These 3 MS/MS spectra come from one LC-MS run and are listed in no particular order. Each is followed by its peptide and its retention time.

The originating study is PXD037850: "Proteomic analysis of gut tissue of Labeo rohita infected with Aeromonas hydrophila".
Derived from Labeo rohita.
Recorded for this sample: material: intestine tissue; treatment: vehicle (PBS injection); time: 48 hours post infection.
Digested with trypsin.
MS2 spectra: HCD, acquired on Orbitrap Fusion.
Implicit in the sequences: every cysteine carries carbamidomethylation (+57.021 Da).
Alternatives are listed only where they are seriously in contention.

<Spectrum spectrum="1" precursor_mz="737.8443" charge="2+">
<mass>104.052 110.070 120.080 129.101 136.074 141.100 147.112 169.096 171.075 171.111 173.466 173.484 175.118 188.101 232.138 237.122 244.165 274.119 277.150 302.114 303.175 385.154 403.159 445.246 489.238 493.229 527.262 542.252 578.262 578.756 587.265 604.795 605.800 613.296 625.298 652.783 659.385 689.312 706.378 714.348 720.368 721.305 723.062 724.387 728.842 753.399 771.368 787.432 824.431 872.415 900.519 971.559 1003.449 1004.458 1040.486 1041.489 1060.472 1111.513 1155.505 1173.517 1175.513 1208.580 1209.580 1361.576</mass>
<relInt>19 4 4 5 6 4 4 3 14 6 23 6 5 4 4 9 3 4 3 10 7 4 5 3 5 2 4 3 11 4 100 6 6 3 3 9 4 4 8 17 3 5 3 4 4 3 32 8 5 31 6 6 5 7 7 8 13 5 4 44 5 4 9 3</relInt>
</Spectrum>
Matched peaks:
y1+ +R 175.118
y2+ +G 232.138
y3+ +A 303.175
y5+ +GE 489.238
y7+ +PQ 714.348
y8+ +G 771.368
y9+ +T 872.415
y10+ +M 1003.449
y11+ +G 1060.472
y12+ +P[+15.9949] 1173.517
y12++ 587.265
y13++ +M 652.783
y14+ +G 1361.576
b2+ +IG 171.111
y10-H2O++ 493.229
y12-H2O+ 1155.505
y12-H2O++ 578.262
y12-NH3++ 578.756
int P[+15.9949]G 171.075
int GMP[+15.9949] 302.114
int P[+15.9949]GMT 403.159
Imm-M 104.052
Proposed peptide: IGMP[+15.9949]GMTGPQGEAGR
Confidence: 99%
Recorded at 48.2 min

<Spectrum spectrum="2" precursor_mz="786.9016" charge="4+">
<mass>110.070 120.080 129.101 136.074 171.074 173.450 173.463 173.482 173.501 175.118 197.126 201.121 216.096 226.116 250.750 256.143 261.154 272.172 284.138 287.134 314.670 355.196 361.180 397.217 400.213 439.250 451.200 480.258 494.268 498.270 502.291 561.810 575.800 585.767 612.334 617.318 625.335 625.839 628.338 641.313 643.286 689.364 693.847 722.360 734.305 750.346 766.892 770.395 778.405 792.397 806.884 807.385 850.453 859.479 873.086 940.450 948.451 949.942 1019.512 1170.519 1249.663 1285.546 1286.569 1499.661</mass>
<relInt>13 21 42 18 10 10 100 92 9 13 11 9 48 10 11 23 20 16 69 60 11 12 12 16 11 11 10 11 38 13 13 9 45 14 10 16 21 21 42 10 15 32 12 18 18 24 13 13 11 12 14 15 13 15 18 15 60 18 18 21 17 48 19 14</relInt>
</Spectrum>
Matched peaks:
y2+ +NK 261.154
y4+ +LQ 502.291
y5+ +D 617.318
y10+ 1170.519
y10++ 585.767
y11+ +N[+0.9840] 1285.546
y11++ 643.286
y13+ +TI 1499.661
y13++ 750.346
y14++ +I 806.884
y16++ +PW 948.451
y22+++ 873.086
b2+ +TN 216.096
b3+ +A 287.134
b4+ +L 400.213
b8+ 859.479
b9++ +Q 494.268
b10++ +Y 575.800
b11+ +V 1249.663
b11++ 625.335
b13++ +PW 766.892
y1-H2O+ 129.101
b5-NH3++ 256.143
int VP 197.126
int PW 284.138
int PWI 397.217
int PWIT 498.270
int PPHQYV 722.360
Imm-H 110.070
Imm-Y 136.074
b11++ 13C 625.839
y14++ 13C 807.385
Proposed peptide: TNALKPPHQYVPWITIN[+0.9840]GEHTEDLQNK
Confidence: 99%
Recorded at 65.3 min

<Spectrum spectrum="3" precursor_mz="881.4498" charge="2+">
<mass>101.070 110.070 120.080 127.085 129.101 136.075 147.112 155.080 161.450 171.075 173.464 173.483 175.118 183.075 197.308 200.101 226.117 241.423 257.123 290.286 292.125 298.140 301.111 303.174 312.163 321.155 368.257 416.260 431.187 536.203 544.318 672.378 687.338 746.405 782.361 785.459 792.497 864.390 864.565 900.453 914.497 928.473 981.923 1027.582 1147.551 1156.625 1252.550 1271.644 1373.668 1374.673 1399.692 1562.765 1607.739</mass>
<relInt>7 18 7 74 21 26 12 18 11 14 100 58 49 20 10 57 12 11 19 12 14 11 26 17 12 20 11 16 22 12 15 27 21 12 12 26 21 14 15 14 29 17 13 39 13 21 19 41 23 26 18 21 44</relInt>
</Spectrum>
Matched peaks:
y1+ +R 175.118
y2+ +Q 303.174
y3+ +L 416.260
y4+ +Q 544.318
y5+ +Q 672.378
y6+ +L 785.459
y7+ +E 914.497
y8+ +L 1027.582
y9+ +E 1156.625
y10+ +D 1271.644
y11+ +Q 1399.692
y12+ +Y 1562.765
b2+ +AQ 200.101
b2-NH3+ 183.075
Imm-Q 101.070
Imm-Y 136.075
Proposed peptide: AQYQDELELQQLQR
Confidence: 90%
Recorded at 63.6 min